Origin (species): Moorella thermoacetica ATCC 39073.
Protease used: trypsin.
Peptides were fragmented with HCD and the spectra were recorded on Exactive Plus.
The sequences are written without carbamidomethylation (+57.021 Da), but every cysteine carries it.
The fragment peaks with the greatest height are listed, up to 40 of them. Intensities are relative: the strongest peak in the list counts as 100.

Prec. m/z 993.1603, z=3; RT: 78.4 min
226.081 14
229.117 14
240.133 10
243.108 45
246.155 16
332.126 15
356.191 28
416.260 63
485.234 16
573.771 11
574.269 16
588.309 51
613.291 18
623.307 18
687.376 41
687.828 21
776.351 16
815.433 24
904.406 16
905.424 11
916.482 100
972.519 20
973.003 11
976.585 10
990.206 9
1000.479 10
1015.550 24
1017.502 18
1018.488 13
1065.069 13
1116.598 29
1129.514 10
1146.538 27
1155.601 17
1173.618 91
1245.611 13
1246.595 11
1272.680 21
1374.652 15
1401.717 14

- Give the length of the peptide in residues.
  Peptide length = 27 residues.

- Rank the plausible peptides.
  NQIEQYQLEVEMAEVGTVTQVGDGIAR
Reliability: 99%

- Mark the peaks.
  {"246.155": "y2", "416.260": "y4", "588.309": "y6", "687.376": "y7", "815.433": "y8", "916.482": "y9", "1015.550": "y10", "1116.598": "y11", "1173.618": "y12", "1272.680": "y13", "1401.717": "y14", "243.108": "b2", "356.191": "b3", "485.234": "b4", "613.291": "b5", "776.351": "b6", "904.406": "b7", "1017.502": "b8", "1146.538": "b9", "1245.611": "b10", "1374.652": "b11", "1155.601": "y12-H2O", "226.081": "b2-NH3", "1000.479": "b8-NH3", "1129.514": "b9-NH3", "229.117": "internal EV", "332.126": "internal EMA"}